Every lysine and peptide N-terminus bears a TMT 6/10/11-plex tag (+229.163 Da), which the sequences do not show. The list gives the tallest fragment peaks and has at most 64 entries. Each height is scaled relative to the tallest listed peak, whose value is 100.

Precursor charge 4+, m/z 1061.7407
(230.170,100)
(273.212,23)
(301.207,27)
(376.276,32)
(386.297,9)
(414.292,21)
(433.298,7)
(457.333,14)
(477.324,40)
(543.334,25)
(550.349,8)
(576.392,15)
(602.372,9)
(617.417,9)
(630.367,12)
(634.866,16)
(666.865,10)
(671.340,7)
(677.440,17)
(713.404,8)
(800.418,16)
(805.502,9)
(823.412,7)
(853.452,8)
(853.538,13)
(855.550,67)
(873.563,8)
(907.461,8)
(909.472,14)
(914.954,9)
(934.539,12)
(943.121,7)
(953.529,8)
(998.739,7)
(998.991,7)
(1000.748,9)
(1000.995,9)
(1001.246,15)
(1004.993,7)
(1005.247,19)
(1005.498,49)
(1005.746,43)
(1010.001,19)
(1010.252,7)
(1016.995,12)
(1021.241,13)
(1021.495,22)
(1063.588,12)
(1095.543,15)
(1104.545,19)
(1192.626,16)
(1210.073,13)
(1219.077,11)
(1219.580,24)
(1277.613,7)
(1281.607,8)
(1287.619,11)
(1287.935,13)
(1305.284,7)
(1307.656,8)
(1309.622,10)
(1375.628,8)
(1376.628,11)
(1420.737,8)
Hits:
* ALESM(ox)M(ox)KDES(ph)DGGDGETESQRLDEEEQTVTK (tentative)
* ALESM(ox)M(ox)KDESDGGDGETES(ph)QRLDEEEQTVTK (speculative)
* ALESM(ox)M(ox)KDESDGGDGET(ph)ESQRLDEEEQTVTK (speculative)
Too few site-determining ions to place the modification firmly.
Peak identities (first sequence): 376.28 = y1; 477.32 = y2; 576.39 = y3; 677.44 = y4; 805.50 = y5; 934.54 = y6; 1063.59 = y7; 1192.63 = y8; 1307.66 = y9; 1420.74 = y10; 1104.55 = y17^2; 1219.08 = y20^2; 301.21 = b1; 414.29 = b2; 543.33 = b3; 630.37 = b4; 1095.54 = y17-H2O^2; 1210.07 = y20-H2O^2; 1375.63 = y23-H3PO4^2; 713.40 = b5-CH4SO; 273.21 = a1; 386.30 = a2; 602.37 = a4; 230.17 = cleaved tag; 1219.58 = y20^2 iso1

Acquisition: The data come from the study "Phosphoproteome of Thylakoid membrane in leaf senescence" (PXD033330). Origin (species): Arabidopsis thaliana. Sample details: material: leaf thylakoid membrane; extract: phosphopeptides (Fe3+-NTA IMAC enrichment); fraction: 03. Digest: trypsin. Instrument = Q Exactive.